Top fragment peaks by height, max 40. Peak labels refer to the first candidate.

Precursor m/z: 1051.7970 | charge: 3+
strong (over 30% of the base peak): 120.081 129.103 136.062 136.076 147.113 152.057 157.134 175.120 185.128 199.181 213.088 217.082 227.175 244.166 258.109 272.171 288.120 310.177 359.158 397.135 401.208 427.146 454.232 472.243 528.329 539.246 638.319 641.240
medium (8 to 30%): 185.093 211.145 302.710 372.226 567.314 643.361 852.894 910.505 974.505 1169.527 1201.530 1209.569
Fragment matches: {"y1": 147.113, "y3": 372.226, "y4": 528.329, "y5": 643.361, "y8": 974.505, "b2": 227.175, "y1-H2O": 129.103, "b6-H2O": 567.314, "a2": 199.181, "int. DAA": 258.109, "int. TDA": 288.120, "int. TDAA": 359.158}
Putative peptide: LLTDAAPSDDEDEGDLT[+79.9663]QNVAM[+15.9949]IDRPQK
Probability correct: 0.25
Alternatives: LLT[+79.9663]DAAPSDDEDEGDLTQNVAM[+15.9949]IDRPQK (confidence 0.25); LLTDAAPS[+79.9663]DDEDEGDLTQNVAM[+15.9949]IDRPQK (confidence 0.10)
Neutral mass: 3152.369 Da

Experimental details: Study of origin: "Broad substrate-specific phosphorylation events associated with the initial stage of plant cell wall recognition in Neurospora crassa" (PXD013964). Species: Neurospora crassa. Conditions of this sample: strain: FGSC 2489; genotype: wild type; medium: Vogel's salts, pre-grown on 2% sucrose; treatment: D-galacturonic acid + L-rhamnose; dose: 1 mM each; time: 2 minute; extract: IMAC phosphopeptide enrichment. Enzyme: trypsin. Acquired on Q Exactive.